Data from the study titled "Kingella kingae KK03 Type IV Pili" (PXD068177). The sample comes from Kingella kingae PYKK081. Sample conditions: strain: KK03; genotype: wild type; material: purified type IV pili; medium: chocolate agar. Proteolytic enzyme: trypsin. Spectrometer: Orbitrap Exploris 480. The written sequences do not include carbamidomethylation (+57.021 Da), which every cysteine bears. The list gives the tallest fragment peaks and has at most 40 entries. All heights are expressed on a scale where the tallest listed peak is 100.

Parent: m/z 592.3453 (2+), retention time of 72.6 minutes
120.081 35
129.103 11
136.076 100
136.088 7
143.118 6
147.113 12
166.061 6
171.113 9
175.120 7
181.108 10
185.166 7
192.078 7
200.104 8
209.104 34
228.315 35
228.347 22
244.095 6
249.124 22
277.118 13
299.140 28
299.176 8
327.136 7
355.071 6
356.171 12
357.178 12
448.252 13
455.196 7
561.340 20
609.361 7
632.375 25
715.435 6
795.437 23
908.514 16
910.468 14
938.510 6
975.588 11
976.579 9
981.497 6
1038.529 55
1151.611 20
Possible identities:
1. AHFILENLVK	99%
Modifications: none; Molecular formula: C56H90N14O14; Calculated monoisotopic mass: 1182.6761 Da; Precursor error: -0.0 ppm; Cleavages seen: 5 of 9; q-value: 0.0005; Protein: Pyruvate dehydrogenase E1 component (aceE, A0AAX2J4T9); Species: Kingella kingae; Stretches of unproven order: A1-H2, L5-L8
Interpreted peaks:
120.081 35 imm F
129.103 11 y1-H2O
136.076 100 ?
136.088 7 ?
143.118 6 ?
147.113 12 y1
166.061 6 ?
171.113 9 ?
175.120 7 ?
181.108 10 a2
185.166 7 ?
192.078 7 ?
200.104 8 ?
209.104 34 b2
228.315 35 ?
228.347 22 ?
244.095 6 ?
249.124 22 ?
277.118 13 ?
299.140 28 ?
299.176 8 ?
327.136 7 ?
355.071 6 ?
356.171 12 b3
357.178 12 ?
448.252 13 ?
455.196 7 ?
561.340 20 ?
609.361 7 ?
632.375 25 ?
715.435 6 y6
795.437 23 ?
908.514 16 ?
910.468 14 ?
938.510 6 b8
975.588 11 y8
976.579 9 ?
981.497 6 ?
1038.529 55 ?
1151.611 20 ?